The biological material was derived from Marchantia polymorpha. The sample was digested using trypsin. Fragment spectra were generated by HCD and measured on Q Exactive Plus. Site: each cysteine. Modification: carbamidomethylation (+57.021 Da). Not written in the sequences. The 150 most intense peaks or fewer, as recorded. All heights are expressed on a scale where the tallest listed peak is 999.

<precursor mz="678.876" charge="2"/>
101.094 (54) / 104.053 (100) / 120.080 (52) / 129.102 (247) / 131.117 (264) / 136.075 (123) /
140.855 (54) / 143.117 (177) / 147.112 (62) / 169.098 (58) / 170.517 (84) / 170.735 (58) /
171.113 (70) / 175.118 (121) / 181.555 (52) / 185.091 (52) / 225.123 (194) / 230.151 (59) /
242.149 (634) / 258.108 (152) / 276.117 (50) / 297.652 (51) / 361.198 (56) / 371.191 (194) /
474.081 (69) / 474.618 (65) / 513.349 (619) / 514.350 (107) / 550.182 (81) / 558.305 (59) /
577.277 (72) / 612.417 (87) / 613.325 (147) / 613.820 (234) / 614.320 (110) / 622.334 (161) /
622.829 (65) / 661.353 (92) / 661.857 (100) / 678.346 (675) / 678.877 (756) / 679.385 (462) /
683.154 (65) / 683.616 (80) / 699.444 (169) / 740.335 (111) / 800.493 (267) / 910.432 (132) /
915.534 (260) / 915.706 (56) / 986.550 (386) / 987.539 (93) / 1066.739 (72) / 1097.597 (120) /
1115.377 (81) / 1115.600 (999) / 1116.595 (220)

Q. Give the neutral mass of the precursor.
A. By the relation M = (m/z − 1.00728) × 2, M is 1355.737 Da.

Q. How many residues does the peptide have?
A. 12 residues in total.

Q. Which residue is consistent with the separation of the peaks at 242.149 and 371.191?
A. Difference 129.042, in line with glutamate (E) (residue mass 129.043).

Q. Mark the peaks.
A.
147.11 → y1
513.35 → y4
612.42 → y5
699.44 → y6
800.49 → y7
915.53 → y8
986.55 → y9
1115.60 → y10
558.31 → y10(2+)
622.33 → y11(2+)
242.15 → b2
371.19 → b3
129.10 → y1-18
1097.60 → y10-18
613.33 → y11-18(2+)
613.82 → y11-17(2+)
225.12 → b2-17
678.88 → parent(2+)
258.11 → QE internal
514.35 → y4 13C
614.32 → y11-17(2+) 13C
1116.60 → y10 13C

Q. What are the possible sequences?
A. IQEADTSVPLRK, 0.99

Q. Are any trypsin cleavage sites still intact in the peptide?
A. Uncut after R11; total 1.

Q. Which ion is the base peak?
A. m/z 1115.600 = y10; the last 10 residues (EADTSVPLRK), charge 1+.

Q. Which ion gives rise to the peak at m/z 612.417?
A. m/z 612.417, ion y5, the last 5 residues (VPLRK), charge 1+.